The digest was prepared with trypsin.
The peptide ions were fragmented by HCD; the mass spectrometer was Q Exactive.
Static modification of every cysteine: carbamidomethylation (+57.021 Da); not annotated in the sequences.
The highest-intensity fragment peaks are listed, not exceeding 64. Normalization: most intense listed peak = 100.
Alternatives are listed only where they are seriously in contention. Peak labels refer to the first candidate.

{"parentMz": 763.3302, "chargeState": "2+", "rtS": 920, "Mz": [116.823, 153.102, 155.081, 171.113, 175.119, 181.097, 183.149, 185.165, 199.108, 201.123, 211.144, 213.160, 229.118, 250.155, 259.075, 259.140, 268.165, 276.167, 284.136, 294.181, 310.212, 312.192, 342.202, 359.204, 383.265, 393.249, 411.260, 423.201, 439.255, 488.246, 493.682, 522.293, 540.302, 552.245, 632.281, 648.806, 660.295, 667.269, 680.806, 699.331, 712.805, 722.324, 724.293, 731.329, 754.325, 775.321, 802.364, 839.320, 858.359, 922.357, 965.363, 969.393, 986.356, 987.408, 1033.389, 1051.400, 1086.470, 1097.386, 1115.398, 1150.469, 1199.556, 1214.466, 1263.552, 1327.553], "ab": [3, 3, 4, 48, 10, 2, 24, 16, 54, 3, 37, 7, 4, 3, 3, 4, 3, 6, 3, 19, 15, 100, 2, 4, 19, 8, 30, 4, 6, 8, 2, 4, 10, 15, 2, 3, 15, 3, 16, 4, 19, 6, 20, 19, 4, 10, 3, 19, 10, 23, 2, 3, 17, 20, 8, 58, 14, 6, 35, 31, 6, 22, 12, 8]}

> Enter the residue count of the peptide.
13 residues.

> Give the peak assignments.
ion	m/z
y1 +R	175.119
y2 +T	276.167
y3 +M[+15.9949]	423.201
y4 +E	552.245
y5 +D	667.269
y6 +G	724.293
y7 +D	839.320
y8 +M[+15.9949]	986.356
y8^2	493.682
y9 +E	1115.398
y10 +V	1214.466
y11 +L	1327.553
y12^2 +P	712.805
b2 +TP	199.108
b3 +L	312.192
b4 +V	411.260
b5 +E	540.302
b7 +M[+15.9949]D	802.364
y2-17	259.140
y3-64	359.204
y4-64	488.246
y6-64	660.295
y7-64	775.321
y8-64	922.357
y9-64	1051.400
y9-18	1097.386
y10-64	1150.469
y11-64	1263.552
y12-64^2	680.806
b2-18	181.097
b3-18	294.181
b4-18	393.249
b5-18	522.293
a2	171.113
a4	383.265
precursor-64^2	731.329
precursor-18^2	754.325
int. PL-28	183.149
int. LV-28	185.165
int. VE-28	201.123
int. PL	211.144
int. LV	213.160
int. VE	229.118
int. PLV	310.212
int. LVE	342.202
int. PLVE	439.255

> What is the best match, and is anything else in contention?
TPLVEM[+15.9949]DGDEM[+15.9949]TR (confidence 0.99)